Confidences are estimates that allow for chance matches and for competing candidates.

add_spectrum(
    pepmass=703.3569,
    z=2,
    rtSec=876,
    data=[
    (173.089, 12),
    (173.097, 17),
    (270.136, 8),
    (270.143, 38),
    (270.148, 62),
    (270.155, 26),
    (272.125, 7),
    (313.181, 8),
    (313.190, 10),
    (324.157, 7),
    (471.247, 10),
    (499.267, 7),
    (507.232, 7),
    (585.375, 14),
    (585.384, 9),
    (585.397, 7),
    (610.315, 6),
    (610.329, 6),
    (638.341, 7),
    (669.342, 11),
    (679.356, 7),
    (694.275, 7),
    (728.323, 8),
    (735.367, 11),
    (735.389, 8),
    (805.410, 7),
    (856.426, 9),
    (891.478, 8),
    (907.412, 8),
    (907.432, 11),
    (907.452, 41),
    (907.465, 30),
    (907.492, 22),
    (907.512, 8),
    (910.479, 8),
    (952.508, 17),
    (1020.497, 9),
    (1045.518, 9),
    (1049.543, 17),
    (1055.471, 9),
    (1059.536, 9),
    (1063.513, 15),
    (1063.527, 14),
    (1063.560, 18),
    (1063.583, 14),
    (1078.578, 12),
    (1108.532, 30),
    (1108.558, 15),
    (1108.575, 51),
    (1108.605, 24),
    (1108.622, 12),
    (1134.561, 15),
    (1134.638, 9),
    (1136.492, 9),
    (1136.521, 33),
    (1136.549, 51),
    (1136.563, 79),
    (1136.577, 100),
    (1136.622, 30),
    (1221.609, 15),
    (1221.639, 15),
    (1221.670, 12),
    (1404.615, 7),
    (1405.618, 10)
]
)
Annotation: 173.09 (y_2); 270.14 (y_3); 272.13 (b_3); 324.16 (int PEP); 499.27 (b_6); 735.39 (b_8-NH3); 805.41 (b_9-H2O); 907.47 (y_9); 910.48 (b_10); 1045.52 (y_11-H2O); 1063.56 (y_11); 1108.58 (a_12); 1134.56 (y_12); 1136.56 (b_12); 1221.61 (y_13)
Likeliest peptide: SPSAGVPRASPEPPG (0.99)
PTMs: none | Molecular formula: C60H96N18O21 | Error: -0.4 ppm | Backbone bonds with an ion: 7 of 14 | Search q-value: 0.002 | Measured neutral mass: 1404.699 Da | Order not fixed by the main ion series: S1-P2, G5-V6, P7-S10, P11-E12, P14-G15

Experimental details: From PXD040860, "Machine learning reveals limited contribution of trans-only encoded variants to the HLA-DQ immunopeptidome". This sample is of Homo sapiens origin. Sample details: run type: fraction series; strain: IHW09043; material: HLA-homozygous B lymphoblastoid cells; medium: RPMI with 15% fetal bovine serum and sodium pyruvate; extract: HLA-DQ-bound peptides (SPVL3 antibody affinity eluate); fraction: RP-HPLC fraction 16. Was there a digestion step? No, the peptides were measured without protease treatment. The peptides were measured on TripleTOF 5600.